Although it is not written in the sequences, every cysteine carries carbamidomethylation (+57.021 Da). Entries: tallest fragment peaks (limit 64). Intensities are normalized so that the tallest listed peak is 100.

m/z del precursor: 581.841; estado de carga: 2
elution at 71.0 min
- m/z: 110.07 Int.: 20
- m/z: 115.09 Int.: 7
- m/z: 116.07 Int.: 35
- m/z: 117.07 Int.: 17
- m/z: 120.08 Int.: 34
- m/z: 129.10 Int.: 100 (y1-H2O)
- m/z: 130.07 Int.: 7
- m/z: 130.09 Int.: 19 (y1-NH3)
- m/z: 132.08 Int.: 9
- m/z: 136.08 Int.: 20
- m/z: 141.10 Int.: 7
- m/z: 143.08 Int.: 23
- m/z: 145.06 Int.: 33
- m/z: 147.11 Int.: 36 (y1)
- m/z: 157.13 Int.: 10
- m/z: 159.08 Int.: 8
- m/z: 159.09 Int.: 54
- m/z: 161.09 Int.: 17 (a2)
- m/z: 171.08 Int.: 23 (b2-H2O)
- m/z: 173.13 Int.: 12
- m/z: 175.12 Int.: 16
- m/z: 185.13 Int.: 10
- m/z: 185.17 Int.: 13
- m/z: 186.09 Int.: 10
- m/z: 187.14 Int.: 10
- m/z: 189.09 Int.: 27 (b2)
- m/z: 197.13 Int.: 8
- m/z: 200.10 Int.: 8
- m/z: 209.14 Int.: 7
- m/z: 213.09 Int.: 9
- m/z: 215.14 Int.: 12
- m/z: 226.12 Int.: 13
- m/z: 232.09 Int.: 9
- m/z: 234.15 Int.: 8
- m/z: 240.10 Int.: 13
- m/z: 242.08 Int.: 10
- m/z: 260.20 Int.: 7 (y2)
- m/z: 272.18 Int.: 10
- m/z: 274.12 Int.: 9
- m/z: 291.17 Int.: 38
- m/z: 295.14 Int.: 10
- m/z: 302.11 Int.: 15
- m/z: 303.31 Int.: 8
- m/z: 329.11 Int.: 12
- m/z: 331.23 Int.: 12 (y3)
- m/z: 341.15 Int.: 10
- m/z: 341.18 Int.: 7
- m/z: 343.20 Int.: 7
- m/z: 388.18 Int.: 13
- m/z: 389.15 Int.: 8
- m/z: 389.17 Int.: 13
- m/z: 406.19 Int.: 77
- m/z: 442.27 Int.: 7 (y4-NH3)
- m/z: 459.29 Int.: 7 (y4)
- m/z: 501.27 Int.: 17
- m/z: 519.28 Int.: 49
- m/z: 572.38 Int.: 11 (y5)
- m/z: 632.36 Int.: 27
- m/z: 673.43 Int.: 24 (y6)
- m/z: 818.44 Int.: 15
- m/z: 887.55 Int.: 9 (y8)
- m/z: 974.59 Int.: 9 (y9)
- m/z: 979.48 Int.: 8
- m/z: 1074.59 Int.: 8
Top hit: STSTITLQALK
Posterior probability: 0.99
Also possible: none found
Calculated mass: 1161.6605 Da
Intensity explained: 27%
Backbone bonds with an ion: 8 of 10
Protein match: Myosin light chain kinase, smooth muscle (Mylk, Q6PDN3)
Position in protein: 331-341
Taxon: Mus musculus

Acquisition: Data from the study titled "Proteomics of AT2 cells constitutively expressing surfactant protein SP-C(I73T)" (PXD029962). The biological material was derived from Mus musculus. Sample details: strain: C57BL/6J; material: isolated lung alveolar type 2 cells; genotype: wild type (WT/CreERT). The proteins had been digested by trypsin. MS instrument: Q Exactive HF | fragmentation: HCD.